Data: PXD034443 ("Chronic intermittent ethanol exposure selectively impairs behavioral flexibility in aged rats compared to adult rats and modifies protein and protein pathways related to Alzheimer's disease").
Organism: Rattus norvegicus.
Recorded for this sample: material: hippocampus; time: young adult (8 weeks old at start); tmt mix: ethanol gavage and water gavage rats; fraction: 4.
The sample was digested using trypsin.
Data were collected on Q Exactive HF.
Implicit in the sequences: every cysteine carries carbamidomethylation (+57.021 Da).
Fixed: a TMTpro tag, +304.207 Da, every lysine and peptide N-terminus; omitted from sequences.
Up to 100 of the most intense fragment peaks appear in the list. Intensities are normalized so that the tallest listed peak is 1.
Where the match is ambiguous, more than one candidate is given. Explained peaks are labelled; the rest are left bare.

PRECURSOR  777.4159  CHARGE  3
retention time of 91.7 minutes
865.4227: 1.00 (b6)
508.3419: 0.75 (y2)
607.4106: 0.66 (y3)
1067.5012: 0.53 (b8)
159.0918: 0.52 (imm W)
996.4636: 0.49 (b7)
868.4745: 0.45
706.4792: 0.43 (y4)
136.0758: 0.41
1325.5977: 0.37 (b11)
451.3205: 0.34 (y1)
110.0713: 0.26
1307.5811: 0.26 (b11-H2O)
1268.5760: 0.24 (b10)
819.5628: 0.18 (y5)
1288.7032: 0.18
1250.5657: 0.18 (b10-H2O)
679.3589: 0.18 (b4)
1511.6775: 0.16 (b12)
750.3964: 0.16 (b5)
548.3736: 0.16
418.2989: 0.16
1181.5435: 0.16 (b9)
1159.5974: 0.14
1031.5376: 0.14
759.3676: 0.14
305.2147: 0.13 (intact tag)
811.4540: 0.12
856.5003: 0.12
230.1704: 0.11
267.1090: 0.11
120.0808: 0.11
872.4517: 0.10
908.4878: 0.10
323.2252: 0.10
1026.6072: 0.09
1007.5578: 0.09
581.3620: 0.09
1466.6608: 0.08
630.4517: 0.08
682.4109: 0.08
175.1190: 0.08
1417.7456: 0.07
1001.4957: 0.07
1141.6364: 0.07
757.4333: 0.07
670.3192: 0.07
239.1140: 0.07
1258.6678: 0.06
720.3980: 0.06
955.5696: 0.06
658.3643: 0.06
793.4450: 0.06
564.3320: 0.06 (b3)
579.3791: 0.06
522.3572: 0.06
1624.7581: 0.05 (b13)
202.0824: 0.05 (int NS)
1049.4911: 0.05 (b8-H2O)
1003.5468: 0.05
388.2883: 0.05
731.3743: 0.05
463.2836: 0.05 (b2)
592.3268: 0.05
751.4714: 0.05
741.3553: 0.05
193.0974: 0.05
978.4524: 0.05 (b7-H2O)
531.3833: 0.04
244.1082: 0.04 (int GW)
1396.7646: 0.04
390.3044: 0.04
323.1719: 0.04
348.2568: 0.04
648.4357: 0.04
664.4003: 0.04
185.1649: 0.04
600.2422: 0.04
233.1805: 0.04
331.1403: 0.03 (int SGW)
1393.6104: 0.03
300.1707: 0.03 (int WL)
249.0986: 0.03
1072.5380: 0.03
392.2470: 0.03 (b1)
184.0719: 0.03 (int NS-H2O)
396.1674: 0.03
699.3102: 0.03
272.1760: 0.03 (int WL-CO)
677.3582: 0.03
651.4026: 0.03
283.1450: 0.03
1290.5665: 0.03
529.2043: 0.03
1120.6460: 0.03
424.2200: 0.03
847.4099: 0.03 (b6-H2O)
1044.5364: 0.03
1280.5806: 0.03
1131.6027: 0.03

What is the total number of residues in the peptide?
17 residues in total.

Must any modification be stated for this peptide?
None to report.

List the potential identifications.
SATDADMANSGWLVVGK - secure, 99%

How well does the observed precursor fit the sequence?
The calculated value is m/z 777.4151, and the resulting error is +1.1 ppm.

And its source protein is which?
Golgi brefeldin A resistant guanine nucleotide exchange factor 1 (Gbf1, F1M8X9), residues 1336 to 1352.

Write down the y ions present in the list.
y1, y2, y3, y4 and y5.

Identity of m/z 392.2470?
The peak at m/z 392.2470 belongs to b1, i.e. the first residue (S), charge 1+.